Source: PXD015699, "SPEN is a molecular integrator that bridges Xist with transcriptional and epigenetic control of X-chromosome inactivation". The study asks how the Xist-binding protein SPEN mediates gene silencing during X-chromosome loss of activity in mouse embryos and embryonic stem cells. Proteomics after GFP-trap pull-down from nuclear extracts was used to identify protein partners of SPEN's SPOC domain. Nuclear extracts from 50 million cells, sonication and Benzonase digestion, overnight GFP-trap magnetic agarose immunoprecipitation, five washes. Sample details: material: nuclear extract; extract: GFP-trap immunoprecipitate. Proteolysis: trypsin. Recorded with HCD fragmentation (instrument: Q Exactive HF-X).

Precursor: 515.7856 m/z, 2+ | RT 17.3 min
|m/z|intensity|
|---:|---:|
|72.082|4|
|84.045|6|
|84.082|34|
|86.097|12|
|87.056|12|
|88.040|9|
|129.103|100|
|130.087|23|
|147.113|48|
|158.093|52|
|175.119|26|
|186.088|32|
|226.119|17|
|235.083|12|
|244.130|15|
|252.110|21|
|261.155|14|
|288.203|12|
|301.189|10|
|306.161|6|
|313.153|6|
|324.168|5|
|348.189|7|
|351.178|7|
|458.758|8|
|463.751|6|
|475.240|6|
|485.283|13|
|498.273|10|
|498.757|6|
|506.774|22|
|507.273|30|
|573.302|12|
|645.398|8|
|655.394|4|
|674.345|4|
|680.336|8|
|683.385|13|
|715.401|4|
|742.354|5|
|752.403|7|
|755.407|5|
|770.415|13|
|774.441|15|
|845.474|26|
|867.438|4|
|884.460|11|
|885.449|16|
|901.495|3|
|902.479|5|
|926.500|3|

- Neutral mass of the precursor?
  Taking the proton mass 1.00728 off the m/z and then multiplying by 2 gives 1029.557 Da.

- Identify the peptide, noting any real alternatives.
  1. QRLSPTSNK [confident, 98%]

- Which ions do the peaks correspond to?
  y1 = 147.113, y2 = 261.155, y3 = 348.189, b4 = 485.283, b6 = 683.385, b7 = 770.415, b8 = 884.460, y1-H2O = 129.103, y1-NH3 = 130.087, y2-NH3 = 244.130, b7-H2O = 752.403, b8-NH3 = 867.438, a6 = 655.394, prec-NH3++ = 507.273, imm Q-NH3 = 84.045, imm K-NH3 = 84.082, imm L/I = 86.097, imm N = 87.056

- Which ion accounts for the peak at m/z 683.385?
  m/z 683.385 corresponds to b6, i.e. the first 6 residues (QRLSPT), charge 1+.

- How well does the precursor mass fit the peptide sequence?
  The deviation from the calculated m/z of 515.7856 is -0.1 ppm.

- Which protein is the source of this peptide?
  Tight junction protein 2 (Tjp2, Q9Z0U1), residues 808 to 816.